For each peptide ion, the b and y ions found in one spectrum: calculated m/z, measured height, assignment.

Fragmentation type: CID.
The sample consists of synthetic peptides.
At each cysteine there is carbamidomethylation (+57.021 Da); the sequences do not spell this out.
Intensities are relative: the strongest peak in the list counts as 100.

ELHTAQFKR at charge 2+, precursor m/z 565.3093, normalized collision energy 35
175.119 10 y1
241.124 1 b4^2+
243.134 6 b2
289.674 1 y4^2+
303.214 11 y2
325.193 1 y5^2+
380.193 16 b3
414.206 3 b7^2+
444.246 100 y7^2+
450.282 13 y3
478.253 4 b8^2+
481.241 9 b4
500.788 47 y8^2+
552.278 8 b5
578.341 12 y4
649.378 25 y5
680.336 5 b6
750.426 49 y6
827.405 6 b7
887.485 11 y7
955.500 13 b8
1000.569 4 y8

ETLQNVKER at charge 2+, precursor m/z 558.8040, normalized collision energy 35
175.119 58 y1
231.098 9 b2
304.162 35 y2
323.188 3 y5^2+
344.182 2 b3
387.217 16 y6^2+
432.257 77 y3
443.759 100 y7^2+
472.240 14 b4
494.283 85 y8^2+
531.325 53 y4
586.283 8 b5
645.368 82 y5
685.352 12 b6
773.426 49 y6
813.446 8 b7
886.510 22 y7
942.489 40 b8
987.558 1 y8

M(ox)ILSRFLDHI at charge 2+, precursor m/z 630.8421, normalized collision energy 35
261.127 5 b2
269.161 17 y2
309.176 1 b5^2+
374.211 5 b3
384.188 10 y3
439.252 1 b7^2+
444.240 2 y7^2+
461.243 1 b4
496.765 3 b8^2+
497.272 3 y4
500.782 9 y8^2+
557.324 3 y9^2+
565.295 100 b9^2+
617.344 5 b5
644.340 3 y5
764.412 3 b6
800.441 3 y6
877.496 19 b7
887.473 12 y7
992.523 47 b8
1000.557 16 y8
1113.641 1 y9
1129.582 3 b9

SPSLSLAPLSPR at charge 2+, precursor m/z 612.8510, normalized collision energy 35
175.119 1 y1
185.092 1 b2
272.124 7 b3
272.172 7 y2
359.204 6 y3
377.235 1 y7^2+
385.208 6 b4
420.751 1 y8^2+
472.240 11 b5
472.288 11 y4
477.293 1 y9^2+
520.809 2 y10^2+
569.335 100 y11^2+
569.341 100 y5
585.324 16 b6
640.378 64 y6
656.361 30 b7
753.414 26 b8
753.462 26 y7
840.494 49 y8
866.498 5 b9
953.530 11 b10
953.578 11 y9
1040.610 5 y10
1050.583 1 b11
1137.663 1 y11

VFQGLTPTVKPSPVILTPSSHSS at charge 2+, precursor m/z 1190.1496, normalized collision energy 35
375.203 2 b3
417.173 4 y4
432.224 2 b4
504.205 2 y5
545.308 5 b5
601.258 82 y6
606.317 2 y12^2+
628.356 10 b12^2+
646.356 8 b6
654.843 1 y13^2+
702.305 32 y7
718.891 1 y14^2+
726.417 2 b14^2+
743.409 1 b7
768.425 1 y15^2+
815.389 21 y8
844.456 3 b8
867.475 16 y17^2+
917.999 27 y18^2+
928.473 18 y9
938.551 1 b18^2+
943.525 20 b9
974.541 5 y19^2+
982.067 1 b19^2+
1003.052 10 y20^2+
1027.542 1 y10
1067.081 5 y21^2+
1071.620 7 b10
1124.595 13 y11
1140.615 5 y22^2+
1168.672 9 b11
1211.627 5 y12
1255.704 5 b12
1308.679 58 y13
1352.757 1 b13
1436.774 39 y14
1451.826 9 b14
1535.843 8 y15
1564.910 17 b15
1636.891 2 y16
1677.994 32 b16
1733.943 100 y17
1779.042 54 b17
1834.991 18 y18
1948.075 1 y19
1963.126 4 b19

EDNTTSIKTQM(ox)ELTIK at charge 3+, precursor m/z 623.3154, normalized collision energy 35
181.126 1 y3^2+
245.077 3 b2
260.197 2 y2
302.189 1 y5^2+
359.120 1 b3
361.245 4 y3
375.707 1 y6^2+
445.217 1 b8^2+
460.167 3 b4
474.329 2 y4
490.260 6 y8^2+
554.308 49 y9^2+
559.770 3 b10^2+
561.215 2 b5
603.371 7 y5
610.850 14 y10^2+
633.288 1 b11^2+
648.247 1 b6
654.366 100 y11^2+
697.809 1 b12^2+
704.889 84 y12^2+
750.407 8 y6
755.413 18 y13^2+
761.331 1 b7
804.875 4 b14^2+
812.435 20 y14^2+
861.417 1 b15^2+
869.948 1 y15^2+
878.465 2 y7
889.426 1 b8
979.513 5 y8
990.474 1 b9
1107.608 1 y9
1118.532 1 b10

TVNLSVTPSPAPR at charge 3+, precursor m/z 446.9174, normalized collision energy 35
172.108 2 y3^2+
175.119 4 y1
201.123 19 b2
264.150 1 y5^2+
272.172 11 y2
312.677 5 y6^2+
315.166 3 b3
343.209 3 y3
363.201 4 y7^2+
428.250 100 b4
440.262 15 y4
456.251 2 y9^2+
512.793 3 y10^2+
515.282 4 b5
527.294 4 y5
569.814 51 y11^2+
614.351 2 b6
619.349 1 y12^2+
624.346 3 y6
715.398 2 b7
725.394 1 y7
824.462 1 y8
911.495 1 y9
996.536 1 b10